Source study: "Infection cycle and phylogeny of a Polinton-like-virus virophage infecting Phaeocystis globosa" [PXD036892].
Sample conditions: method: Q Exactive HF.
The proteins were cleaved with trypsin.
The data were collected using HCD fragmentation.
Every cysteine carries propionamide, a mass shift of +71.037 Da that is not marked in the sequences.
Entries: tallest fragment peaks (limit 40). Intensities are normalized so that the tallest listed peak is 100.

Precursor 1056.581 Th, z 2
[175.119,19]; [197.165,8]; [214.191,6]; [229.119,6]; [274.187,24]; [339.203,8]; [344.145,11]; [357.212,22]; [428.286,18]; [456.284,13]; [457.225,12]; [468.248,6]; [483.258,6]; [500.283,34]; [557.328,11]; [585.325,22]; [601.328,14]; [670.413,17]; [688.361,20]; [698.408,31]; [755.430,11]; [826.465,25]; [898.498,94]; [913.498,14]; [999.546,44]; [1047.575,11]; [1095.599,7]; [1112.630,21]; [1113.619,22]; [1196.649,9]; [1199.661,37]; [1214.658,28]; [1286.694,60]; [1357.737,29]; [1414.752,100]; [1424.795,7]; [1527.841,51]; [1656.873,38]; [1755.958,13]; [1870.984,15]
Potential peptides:
#1 KIDVELGASSLTPISTPEVR (0.99)
Calculated monoisotopic mass: 2111.1474 Da
Intensity explained: 99%
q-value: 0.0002
Protein: NAD-dependent epimerase/dehydratase domain-containing protein (PCOR1465_LOCUS731, A0A7S1MZE1)
Position in protein: 70-89
Measured neutral mass: 2111.147 Da
Peaks accounted for: 1414.752: y14, 898.498: y8, 1286.694: y12, 1527.841: y15, 999.546: y9, 1656.873: y16, 1199.661: y11, 500.283: y4, 698.408: b6, 1357.737: y13, 1214.658: b12, 826.465: b8, 274.187: y2, 585.325: b5, 357.212: b3, 1113.619: b11, 1112.630: y10, 688.361: y6, 175.119: y1, 428.286: a4, 670.413: a6, 1870.984: y18, 601.328: y5, 913.498: b9, 456.284: b4, 1755.958: y17, 457.225: int IDVE, 344.145: int DVE, 1047.575: prec-H2O²⁺, 557.328: a5, 755.430: b7, 1196.649: b12-H2O, 339.203: b3-H2O, 1095.599: b11-H2O, 1424.795: b14, 483.258: y4-NH3, 214.191: a2, 229.119: int ID